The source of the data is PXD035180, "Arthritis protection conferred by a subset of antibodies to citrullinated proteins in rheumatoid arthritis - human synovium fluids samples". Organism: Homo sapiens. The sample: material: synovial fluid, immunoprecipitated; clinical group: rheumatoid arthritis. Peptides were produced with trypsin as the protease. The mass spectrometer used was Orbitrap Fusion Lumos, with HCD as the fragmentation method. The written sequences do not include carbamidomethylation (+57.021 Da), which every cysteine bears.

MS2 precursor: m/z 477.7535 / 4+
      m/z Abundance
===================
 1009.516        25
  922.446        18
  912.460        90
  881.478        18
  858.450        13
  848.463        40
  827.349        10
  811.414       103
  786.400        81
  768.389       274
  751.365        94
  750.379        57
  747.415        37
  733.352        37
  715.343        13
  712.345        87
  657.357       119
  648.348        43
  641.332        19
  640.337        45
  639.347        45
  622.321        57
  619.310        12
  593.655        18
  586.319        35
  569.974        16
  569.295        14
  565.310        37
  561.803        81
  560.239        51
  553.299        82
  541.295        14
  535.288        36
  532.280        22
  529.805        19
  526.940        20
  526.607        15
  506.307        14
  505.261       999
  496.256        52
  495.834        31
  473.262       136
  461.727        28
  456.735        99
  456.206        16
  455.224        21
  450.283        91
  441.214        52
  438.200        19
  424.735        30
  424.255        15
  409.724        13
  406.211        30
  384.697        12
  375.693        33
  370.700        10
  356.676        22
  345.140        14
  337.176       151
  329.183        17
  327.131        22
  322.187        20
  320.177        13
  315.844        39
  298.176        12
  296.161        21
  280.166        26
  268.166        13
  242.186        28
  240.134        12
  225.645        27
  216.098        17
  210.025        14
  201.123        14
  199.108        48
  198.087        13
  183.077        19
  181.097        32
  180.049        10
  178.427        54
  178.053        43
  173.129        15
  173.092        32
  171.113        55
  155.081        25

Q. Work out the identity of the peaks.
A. internal-PT-CO (171.113), a2 (173.092), internal-TV-CO (173.129), internal-PT-H2O (181.097), b2-H2O (183.077), internal-SQ-H2O (198.087), internal-PT (199.108), internal-TV (201.123), internal-SQ (216.098), y3^2 (225.645), internal-LK (242.186), internal-PTV-H2O (280.166), b3-H2O (296.161), internal-PTV (298.176), internal-ESQ-H2O (327.131), internal-SQL (329.183), y8^3 (337.176), internal-ESQ (345.140), y5^2 (356.676), b7-H2O^2 (384.697), y6^2 (406.211), b4-H2O (424.255), y7-CH4SO^2 (424.735), y3 (450.283), y7^2 (456.735), y8-CH4SO^2 (473.262), y8-H2O^2 (496.256), y8^2 (505.261), y9-CH4SO^2 (529.805), y13^3 (532.280), b5-H2O (553.299), internal-PTVM[+15.9949]D (560.239), y9^2 (561.803), y4 (565.310), y14^3 (569.974), y15^3 (593.655), b6-H2O (640.337), y5-CH4SO (648.348), y5 (712.345), y6-CH4SO (747.415), b7-H2O (768.389), b7 (786.400), y6 (811.414), y7-CH4SO (848.463), b8-H2O (881.478), y7 (912.460), y8 (1009.516)

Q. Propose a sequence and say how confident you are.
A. EALKESQLPTVM[+15.9949]DFRK
Certainty: firm, 99%
Competing matches: none

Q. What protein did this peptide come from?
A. Apolipoprotein B-100 (APOB, P04114), residues 617 to 632.